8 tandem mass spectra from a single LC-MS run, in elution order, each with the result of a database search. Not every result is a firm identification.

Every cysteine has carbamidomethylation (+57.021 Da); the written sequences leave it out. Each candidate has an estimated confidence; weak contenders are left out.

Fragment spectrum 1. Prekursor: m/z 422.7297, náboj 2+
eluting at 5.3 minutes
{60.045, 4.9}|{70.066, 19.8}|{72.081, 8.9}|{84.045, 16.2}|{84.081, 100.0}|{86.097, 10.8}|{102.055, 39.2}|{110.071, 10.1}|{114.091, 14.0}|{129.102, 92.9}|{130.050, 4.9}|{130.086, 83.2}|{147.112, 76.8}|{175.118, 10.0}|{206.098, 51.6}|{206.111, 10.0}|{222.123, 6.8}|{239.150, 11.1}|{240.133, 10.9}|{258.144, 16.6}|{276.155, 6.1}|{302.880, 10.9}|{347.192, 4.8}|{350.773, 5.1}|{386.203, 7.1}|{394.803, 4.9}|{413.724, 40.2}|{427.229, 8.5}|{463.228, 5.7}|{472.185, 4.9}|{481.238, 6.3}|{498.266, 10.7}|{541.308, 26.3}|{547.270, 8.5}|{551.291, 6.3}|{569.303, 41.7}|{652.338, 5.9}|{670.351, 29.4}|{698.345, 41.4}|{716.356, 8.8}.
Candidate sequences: {"[Acetyl]-VREAAEK": "85%"}
Precursor mass error: -0.2 ppm
Share of listed intensity explained: 77%
Bonds covered: 5 of 6
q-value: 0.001
Protein's organism: Mus musculus
Order not shown by the fragments: V1-R2
Peak labels: 72.081 [imm(V)], 84.045 [imm(E-H2O)], 84.081 [imm(K-NH3)], 102.055 [imm(E)], 114.091 [a1], 129.102 [y1-H2O], 130.086 [y1-NH3], 147.112 [y1], 258.144 [y2-H2O], 276.155 [y2], 347.192 [y3], 413.724 [p-H2O++], 427.229 [b3], 481.238 [b4-NH3], 498.266 [b4], 541.308 [a5], 547.270 [y5], 551.291 [b5-H2O], 569.303 [b5], 670.351 [a6], 698.345 [b6]

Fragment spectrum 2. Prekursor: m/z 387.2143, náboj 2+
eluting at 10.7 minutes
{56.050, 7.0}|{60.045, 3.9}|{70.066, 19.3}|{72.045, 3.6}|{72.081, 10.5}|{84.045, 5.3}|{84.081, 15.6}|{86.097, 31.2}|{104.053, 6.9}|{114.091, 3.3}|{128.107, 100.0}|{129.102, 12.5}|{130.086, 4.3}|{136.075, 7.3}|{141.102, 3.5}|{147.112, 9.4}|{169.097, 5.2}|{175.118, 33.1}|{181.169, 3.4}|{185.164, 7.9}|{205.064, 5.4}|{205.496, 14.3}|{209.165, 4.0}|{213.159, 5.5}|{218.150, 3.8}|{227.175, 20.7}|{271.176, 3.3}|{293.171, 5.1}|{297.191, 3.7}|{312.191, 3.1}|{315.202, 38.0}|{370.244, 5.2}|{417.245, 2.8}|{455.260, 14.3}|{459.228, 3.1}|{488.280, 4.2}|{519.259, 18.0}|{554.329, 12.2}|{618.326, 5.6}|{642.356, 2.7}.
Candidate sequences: {"[Acetyl]-LVGM[Oxidation]PAK": "90%"}
Precursor mass error: -1.6 ppm
Share of listed intensity explained: 74%
Bonds covered: 6 of 6
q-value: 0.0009
Protein's organism: Mus musculus
Order not shown by the fragments: none
Peak labels: 70.066 [imm(P)], 72.081 [imm(V)], 84.081 [imm(K-NH3)], 86.097 [imm(L/I)], 104.053 [imm(M)], 128.107 [a1], 129.102 [y1-H2O], 130.086 [y1-NH3], 141.102 [internal PA-CO], 147.112 [y1], 169.097 [internal PA], 205.064 [internal GM[Oxidation]], 218.150 [y2], 227.175 [a2], 297.191 [y3-H2O], 312.191 [b3], 315.202 [y3], 455.260 [y5-CH4SO], 459.228 [b4], 519.259 [y5], 554.329 [y6-CH4SO], 618.326 [y6]

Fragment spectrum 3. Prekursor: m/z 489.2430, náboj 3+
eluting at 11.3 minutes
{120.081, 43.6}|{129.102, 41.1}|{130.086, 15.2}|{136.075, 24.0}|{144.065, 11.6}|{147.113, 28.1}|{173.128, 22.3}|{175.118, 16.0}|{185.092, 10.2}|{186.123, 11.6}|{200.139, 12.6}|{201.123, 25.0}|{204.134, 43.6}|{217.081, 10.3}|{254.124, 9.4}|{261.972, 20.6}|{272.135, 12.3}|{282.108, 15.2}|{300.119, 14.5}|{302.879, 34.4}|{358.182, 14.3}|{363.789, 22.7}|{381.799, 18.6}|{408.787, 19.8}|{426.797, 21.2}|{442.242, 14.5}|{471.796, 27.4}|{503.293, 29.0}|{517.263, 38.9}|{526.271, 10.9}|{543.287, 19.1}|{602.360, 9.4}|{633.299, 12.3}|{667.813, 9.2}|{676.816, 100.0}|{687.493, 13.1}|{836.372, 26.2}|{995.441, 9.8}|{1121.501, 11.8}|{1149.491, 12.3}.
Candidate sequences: {"ISNRP[Oxidation]AFM[Oxidation]PSEGK": "70%"}
Peak labels: 120.081 [imm(F)], 129.102 [y1-H2O], 130.086 [y1-NH3], 147.113 [y1], 173.128 [a2], 185.092 [internal P[Oxidation]A], 186.123 [y2-H2O], 201.123 [b2], 204.134 [y2], 217.081 [internal SE], 358.182 [internal SNR], 517.263 [y5], 633.299 [y11++], 667.813 [y12-H2O++], 676.816 [y12++], 995.441 [y9]

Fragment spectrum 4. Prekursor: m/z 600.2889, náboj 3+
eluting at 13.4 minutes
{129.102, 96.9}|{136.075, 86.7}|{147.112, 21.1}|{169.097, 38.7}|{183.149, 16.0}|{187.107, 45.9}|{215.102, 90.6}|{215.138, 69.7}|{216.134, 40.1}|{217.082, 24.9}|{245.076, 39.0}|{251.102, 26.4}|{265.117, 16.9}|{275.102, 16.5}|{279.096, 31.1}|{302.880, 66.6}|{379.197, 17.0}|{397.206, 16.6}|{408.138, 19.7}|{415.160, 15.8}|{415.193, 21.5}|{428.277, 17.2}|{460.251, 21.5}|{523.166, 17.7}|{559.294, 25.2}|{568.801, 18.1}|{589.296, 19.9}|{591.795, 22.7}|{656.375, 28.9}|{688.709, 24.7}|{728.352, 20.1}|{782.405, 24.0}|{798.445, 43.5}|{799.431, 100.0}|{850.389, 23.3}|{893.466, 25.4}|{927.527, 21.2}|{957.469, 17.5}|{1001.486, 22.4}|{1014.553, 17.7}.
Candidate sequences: {"VDEYDYSKPIQ[Deamidated]GQQK": "95%"}
Precursor mass error: +1.5 ppm
Share of listed intensity explained: 50%
Bonds covered: 9 of 14
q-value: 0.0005
Protein's organism: Mus musculus
Order not shown by the fragments: Y4-Y6, P9-I10, G12-Q14
Peak labels: 129.102 [y1-H2O], 136.075 [imm(Y)], 147.112 [y1], 187.107 [a2], 215.102 [b2], 379.197 [internal YSK], 397.206 [internal PIQ[Deamidated]G], 408.138 [internal DEY], 460.251 [y4], 523.166 [internal DEYD], 589.296 [y5], 728.352 [y12++], 782.405 [y7-NH3], 799.431 [y7], 850.389 [y14++], 927.527 [y8], 1014.553 [y9]

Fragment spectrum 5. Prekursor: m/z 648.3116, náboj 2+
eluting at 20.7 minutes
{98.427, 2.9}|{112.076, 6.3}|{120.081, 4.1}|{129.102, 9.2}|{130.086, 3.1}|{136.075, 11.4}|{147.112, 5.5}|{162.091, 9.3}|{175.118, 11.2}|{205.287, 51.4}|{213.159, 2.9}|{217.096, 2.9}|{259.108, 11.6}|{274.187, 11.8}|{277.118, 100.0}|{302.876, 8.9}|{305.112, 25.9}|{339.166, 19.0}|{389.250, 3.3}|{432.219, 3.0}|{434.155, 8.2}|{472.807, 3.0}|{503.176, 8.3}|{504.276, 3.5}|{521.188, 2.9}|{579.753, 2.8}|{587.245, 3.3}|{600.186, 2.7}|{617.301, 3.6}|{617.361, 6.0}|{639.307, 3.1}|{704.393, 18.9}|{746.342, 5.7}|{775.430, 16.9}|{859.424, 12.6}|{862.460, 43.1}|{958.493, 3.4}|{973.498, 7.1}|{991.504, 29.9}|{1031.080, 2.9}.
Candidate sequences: {"[Delta:H(2)C(2)]-DYESASLTEVR": "80%"}
Peak labels: 136.075 [imm(Y)], 175.118 [y1], 274.187 [y2], 277.118 [a2], 305.112 [b2], 434.155 [b3], 503.176 [b4-H2O], 504.276 [y4], 521.188 [b4], 617.361 [y5], 639.307 [p-H2O++], 704.393 [y6], 775.430 [y7], 862.460 [y8], 973.498 [y9-H2O], 991.504 [y9]

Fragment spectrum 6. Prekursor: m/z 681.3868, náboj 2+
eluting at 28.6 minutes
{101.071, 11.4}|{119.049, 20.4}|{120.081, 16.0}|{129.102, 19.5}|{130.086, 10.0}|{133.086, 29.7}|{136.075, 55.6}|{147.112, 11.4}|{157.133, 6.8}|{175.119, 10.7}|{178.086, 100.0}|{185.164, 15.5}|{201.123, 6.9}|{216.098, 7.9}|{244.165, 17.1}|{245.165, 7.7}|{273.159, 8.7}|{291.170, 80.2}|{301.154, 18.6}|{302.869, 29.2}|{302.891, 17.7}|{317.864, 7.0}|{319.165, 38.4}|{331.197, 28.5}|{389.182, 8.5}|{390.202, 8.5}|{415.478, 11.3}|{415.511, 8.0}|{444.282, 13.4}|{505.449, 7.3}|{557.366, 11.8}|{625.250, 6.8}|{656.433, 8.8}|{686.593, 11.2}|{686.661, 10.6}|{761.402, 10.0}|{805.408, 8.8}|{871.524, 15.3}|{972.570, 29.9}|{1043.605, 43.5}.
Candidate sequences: {"[Acetyl]-YLATSQVLLSPK": "75%"}
Peak labels: 101.071 [imm(Q)], 129.102 [y1-H2O], 130.086 [y1-NH3], 136.075 [imm(Y)], 147.112 [y1], 178.086 [a1], 201.123 [internal LS], 216.098 [internal SQ], 244.165 [y2], 291.170 [a2], 301.154 [b2-H2O], 319.165 [b2], 331.197 [y3], 390.202 [b3], 444.282 [y4], 557.366 [y5], 656.433 [y6], 805.408 [b7], 871.524 [y8], 972.570 [y9], 1043.605 [y10]

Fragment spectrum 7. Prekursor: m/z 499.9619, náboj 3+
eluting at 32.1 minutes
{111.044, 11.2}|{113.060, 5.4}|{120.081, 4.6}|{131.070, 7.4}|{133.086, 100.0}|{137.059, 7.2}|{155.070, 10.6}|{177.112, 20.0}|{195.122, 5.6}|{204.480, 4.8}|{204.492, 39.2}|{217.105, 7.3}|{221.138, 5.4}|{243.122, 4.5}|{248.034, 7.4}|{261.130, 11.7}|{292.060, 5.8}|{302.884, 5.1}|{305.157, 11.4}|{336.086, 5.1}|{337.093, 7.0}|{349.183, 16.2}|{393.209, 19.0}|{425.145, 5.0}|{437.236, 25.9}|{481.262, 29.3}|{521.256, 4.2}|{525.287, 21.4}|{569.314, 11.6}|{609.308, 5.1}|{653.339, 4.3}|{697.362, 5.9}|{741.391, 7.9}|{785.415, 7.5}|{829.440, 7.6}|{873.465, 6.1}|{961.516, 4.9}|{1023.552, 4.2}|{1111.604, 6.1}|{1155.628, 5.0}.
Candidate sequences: none found

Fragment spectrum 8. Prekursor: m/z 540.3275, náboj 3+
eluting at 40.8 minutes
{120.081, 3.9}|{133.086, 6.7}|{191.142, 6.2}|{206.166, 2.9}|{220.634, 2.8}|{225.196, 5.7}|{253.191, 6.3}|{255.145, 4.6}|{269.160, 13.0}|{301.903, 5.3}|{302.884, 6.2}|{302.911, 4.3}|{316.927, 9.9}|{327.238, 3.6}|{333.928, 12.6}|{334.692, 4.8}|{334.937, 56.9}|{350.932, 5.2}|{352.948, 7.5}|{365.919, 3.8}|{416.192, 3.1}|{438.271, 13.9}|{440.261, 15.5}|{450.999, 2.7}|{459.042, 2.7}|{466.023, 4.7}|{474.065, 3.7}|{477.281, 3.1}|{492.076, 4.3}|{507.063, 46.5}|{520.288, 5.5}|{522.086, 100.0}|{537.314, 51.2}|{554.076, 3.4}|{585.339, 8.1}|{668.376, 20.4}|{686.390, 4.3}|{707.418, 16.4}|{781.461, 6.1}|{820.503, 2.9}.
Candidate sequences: {"[Delta:H(2)C(2)]-LLGQFTLIGIPPAPR": "90%"}
Precursor mass error: +0.0 ppm
Share of listed intensity explained: 37%
Bonds covered: 8 of 14
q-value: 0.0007
Protein's organism: Mus musculus
Order not shown by the fragments: L1-L2, G3-Q4, G9-I10, P12-R15
Peak labels: 120.081 [imm(F)], 220.634 [y4++], 225.196 [a2], 253.191 [b2], 255.145 [y2-NH3], 269.160 [y5++], 438.271 [b4], 440.261 [y4], 520.288 [y5-NH3], 537.314 [y5], 585.339 [b5], 668.376 [b6-H2O], 686.390 [b6], 707.418 [y7], 781.461 [b7-H2O], 820.503 [y8]

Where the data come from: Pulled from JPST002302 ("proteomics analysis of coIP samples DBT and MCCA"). The biological material was derived from Mus musculus. Experimental condition: genotype: wild type; treatment: IgG control pull-down. Peptides were generated by digestion with trypsin. The fragmentation method was HCD, and the measurements were made on Q Exactive.